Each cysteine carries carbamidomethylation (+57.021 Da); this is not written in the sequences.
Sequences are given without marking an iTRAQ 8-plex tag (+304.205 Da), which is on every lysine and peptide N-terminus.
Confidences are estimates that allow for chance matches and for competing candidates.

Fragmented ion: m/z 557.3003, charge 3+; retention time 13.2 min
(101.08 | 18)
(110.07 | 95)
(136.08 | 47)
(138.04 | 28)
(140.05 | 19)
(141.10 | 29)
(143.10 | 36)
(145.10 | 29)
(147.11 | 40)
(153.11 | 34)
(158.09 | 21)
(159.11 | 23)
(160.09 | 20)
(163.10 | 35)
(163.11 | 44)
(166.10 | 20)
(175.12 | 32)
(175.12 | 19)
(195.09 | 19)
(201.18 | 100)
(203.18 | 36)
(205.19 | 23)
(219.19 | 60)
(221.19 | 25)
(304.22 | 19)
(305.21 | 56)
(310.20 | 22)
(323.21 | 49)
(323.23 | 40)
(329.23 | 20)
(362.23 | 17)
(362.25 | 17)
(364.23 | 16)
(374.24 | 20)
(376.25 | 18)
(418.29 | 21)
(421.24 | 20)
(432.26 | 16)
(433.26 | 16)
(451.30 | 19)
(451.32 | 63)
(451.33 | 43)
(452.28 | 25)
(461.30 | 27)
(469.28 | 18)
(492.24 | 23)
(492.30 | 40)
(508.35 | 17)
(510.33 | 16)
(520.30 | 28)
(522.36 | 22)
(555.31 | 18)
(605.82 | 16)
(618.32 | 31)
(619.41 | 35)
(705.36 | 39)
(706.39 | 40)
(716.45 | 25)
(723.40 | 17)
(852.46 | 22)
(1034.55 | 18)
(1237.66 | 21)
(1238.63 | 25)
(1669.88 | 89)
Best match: FRDEISGEVASR
ID confidence: 90%
Modifications: only the fixed ones | Elemental formula: C64[13C]7H116N21[15N]O24 | Intensity explained: 14% | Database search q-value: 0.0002 | Stretches of unproven order: R2-D3, V9-R12
Explained peaks: 158.09 is y1-NH3, 432.26 is y4, 452.28 is b1, 555.31 is b7++, 618.32 is y6, 705.36 is y7, 706.39 is b3-NH3, 723.40 is b3, 852.46 is b4, 1034.55 is b6-H2O, 1238.63 is b8

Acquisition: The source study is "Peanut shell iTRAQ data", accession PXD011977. Sample species: Arachis hypogaea. Experimental condition: run type: fraction series; material: shell; extract: high-pH reversed-phase peptide fraction; itraq channels: mixed treatment conditions. Protein cleavage by trypsin. The instrument was TripleTOF 5600.